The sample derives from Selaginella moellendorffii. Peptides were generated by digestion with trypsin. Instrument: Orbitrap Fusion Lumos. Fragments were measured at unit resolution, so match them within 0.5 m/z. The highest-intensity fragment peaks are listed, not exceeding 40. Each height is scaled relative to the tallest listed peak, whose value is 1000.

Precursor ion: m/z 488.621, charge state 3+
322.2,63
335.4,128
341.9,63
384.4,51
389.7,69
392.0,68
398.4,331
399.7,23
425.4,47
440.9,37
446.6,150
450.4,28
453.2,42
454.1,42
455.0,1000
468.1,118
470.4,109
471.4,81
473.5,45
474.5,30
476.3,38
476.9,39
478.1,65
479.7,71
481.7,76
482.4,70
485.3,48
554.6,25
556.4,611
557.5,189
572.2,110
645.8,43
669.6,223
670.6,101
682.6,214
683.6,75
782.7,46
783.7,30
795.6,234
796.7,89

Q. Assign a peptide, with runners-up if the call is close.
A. RLNLGQLLAYFR
P(correct): 99%

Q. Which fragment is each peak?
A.
455.0,b8²⁺
556.4,y4
398.4,b7²⁺
795.6,b7
669.6,y5
682.6,b6
557.5,y4 iso1
335.4,y5²⁺
572.2,b10²⁺
670.6,y5 iso1
796.7,b7 iso1
683.6,b6 iso1
392.0,y6²⁺
341.9,b6²⁺
322.2,y2
384.4,b3
485.3,y3
782.7,y6
554.6,b5

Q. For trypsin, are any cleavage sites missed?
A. Uncut after R1; total 1.